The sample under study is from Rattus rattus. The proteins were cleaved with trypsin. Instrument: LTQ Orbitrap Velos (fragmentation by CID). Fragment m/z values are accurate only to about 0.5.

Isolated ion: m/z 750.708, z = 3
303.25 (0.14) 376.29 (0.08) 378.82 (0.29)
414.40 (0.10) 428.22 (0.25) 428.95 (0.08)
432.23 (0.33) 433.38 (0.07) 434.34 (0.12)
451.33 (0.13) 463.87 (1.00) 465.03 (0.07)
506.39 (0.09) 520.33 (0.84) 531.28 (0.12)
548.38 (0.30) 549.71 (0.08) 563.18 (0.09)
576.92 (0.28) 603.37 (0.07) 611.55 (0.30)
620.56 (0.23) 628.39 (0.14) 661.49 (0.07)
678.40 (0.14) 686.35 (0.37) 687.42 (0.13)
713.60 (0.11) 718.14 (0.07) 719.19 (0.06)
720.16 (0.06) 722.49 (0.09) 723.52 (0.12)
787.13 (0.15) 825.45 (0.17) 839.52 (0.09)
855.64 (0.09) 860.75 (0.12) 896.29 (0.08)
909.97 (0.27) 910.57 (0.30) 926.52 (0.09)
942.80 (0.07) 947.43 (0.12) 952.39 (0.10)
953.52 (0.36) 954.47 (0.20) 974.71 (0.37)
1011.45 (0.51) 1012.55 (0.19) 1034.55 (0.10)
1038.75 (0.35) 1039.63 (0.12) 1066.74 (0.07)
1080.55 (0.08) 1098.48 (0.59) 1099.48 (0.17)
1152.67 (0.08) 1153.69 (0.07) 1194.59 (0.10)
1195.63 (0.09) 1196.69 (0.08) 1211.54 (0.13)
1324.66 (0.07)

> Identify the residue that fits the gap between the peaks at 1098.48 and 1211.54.
The residue mass of leucine or isoleucine (L/I) is 113.08, which matches the gap of 113.06.

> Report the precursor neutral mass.
2249.102 Da, where the mass equals 3 times (m/z − 1.00728).

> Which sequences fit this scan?
(itraq8)-EGHQVALLSGEM(ox)M(ox)VEQR
Confidence: 0.99

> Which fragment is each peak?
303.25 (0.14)[y2] 376.29 (0.08)[?] 378.82 (0.29)[b4++]
414.40 (0.10)[?] 428.22 (0.25)[b5++] 428.95 (0.08)[?]
432.23 (0.33)[y3] 433.38 (0.07)[y3 isotope] 434.34 (0.12)[b1]
451.33 (0.13)[?] 463.87 (1.00)[b6++] 465.03 (0.07)[?]
506.39 (0.09)[y8++] 520.33 (0.84)[b7++] 531.28 (0.12)[y4]
548.38 (0.30)[?] 549.71 (0.08)[y9++] 563.18 (0.09)[?]
576.92 (0.28)[b8++] 603.37 (0.07)[?] 611.55 (0.30)[b9-H2O++]
620.56 (0.23)[b9++] 628.39 (0.14)[b3] 661.49 (0.07)[y5-NH3]
678.40 (0.14)[y5] 686.35 (0.37)[?] 687.42 (0.13)[?]
713.60 (0.11)[b11++] 718.14 (0.07)[?] 719.19 (0.06)[?]
720.16 (0.06)[?] 722.49 (0.09)[?] 723.52 (0.12)[?]
787.13 (0.15)[b12++] 825.45 (0.17)[y6] 839.52 (0.09)[?]
855.64 (0.09)[b5] 860.75 (0.12)[b13++] 896.29 (0.08)[?]
909.97 (0.27)[b14++] 910.57 (0.30)[?] 926.52 (0.09)[b6]
942.80 (0.07)[?] 947.43 (0.12)[?] 952.39 (0.10)[?]
953.52 (0.36)[?] 954.47 (0.20)[y7] 974.71 (0.37)[b15++]
1011.45 (0.51)[y8] 1012.55 (0.19)[y8 isotope] 1034.55 (0.10)[?]
1038.75 (0.35)[b16++] 1039.63 (0.12)[?] 1066.74 (0.07)[?]
1080.55 (0.08)[y9-H2O] 1098.48 (0.59)[y9] 1099.48 (0.17)[y9 isotope]
1152.67 (0.08)[b8] 1153.69 (0.07)[b8 isotope] 1194.59 (0.10)[y10-NH3]
1195.63 (0.09)[y10-NH3 isotope] 1196.69 (0.08)[?] 1211.54 (0.13)[y10]
1324.66 (0.07)[y11]

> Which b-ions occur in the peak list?
b1, b3, b4, b5, b6, b7, b8, b9, b11, b12, b13, b14, b15 and b16.

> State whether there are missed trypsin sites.
Zero.

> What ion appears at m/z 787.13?
Ion: b12++. m/z: 787.13. Corresponds to the first 12 residues (EGHQVALLSGEM), charge 2+.